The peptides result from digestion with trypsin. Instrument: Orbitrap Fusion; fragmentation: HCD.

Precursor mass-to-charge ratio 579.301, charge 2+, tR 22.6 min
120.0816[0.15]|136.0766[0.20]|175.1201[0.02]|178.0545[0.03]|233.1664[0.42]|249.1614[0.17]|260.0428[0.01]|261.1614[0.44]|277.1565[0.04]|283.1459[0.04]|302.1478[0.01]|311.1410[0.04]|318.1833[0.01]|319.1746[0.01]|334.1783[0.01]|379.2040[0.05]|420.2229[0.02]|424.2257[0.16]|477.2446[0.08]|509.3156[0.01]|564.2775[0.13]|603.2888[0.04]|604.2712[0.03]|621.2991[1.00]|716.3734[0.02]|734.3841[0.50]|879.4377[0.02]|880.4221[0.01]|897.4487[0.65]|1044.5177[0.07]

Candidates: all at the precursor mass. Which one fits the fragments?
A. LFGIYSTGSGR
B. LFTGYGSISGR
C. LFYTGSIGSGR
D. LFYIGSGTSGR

Answer: D (LFYIGSGTSGR). How many b and y ions match? 8 for A, 5 for B, 7 for C and 11 for D.

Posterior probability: 0.99
Fragment matches: immonium F at 120.0816; immonium Y at 136.0766; y1 at 175.1201; a2 at 233.1664; int YI-CO at 249.1614; b2 at 261.1614; int YI at 277.1565; int FY-CO at 283.1459; y3-NH3 at 302.1478; int FY at 311.1410; y3 at 319.1746; int YIG at 334.1783; y4 at 420.2229; b3 at 424.2257; y5 at 477.2446; y6 at 564.2775; y7-H2O at 603.2888; y7-NH3 at 604.2712; y7 at 621.2991; y8-H2O at 716.3734; y8 at 734.3841; y9-H2O at 879.4377; y9-NH3 at 880.4221; y9 at 897.4487; y10 at 1044.5177